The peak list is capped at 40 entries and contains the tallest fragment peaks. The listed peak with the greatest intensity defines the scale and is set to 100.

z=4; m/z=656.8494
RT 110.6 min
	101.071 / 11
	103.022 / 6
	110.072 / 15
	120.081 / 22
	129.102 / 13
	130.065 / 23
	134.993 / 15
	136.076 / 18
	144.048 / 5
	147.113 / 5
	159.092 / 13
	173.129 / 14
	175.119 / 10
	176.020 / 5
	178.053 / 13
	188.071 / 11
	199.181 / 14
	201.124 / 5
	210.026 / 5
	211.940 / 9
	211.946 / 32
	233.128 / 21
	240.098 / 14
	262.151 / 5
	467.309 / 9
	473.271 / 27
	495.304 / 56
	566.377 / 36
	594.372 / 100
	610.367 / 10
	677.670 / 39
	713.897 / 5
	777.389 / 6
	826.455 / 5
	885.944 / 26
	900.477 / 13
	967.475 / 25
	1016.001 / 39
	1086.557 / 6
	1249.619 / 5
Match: ARAPVVPYGVDLHYWGQELPTAGK
Match confidence: highly likely, 90%
Calculated monoisotopic mass: 2623.3547 Da
Error: +5.2 ppm
Protein's organism: Homo sapiens
Measured neutral mass: 2623.368 Da
Residues whose order the peaks leave open: A1-V5, G9-H13, G16-L19, P20-G23
Peaks accounted for: 147.113 y1; 473.271 y5; 900.477 y9; 1086.557 y10; 1249.619 y11; 885.944 y16++; 967.475 y17++; 1016.001 y18++; 677.670 y18+++; 495.304 b5; 594.372 b6; 129.102 y1-H2O; 467.309 a5; 566.377 a6; 101.071 imm Q; 110.072 imm H; 136.076 imm Y; 159.092 imm W

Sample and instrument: This one is from Homo sapiens. Sample conditions: strain: U2OS; material: cells; method: Q Exactive HF. The protease used was trypsin. MS/MS fragmentation: HCD.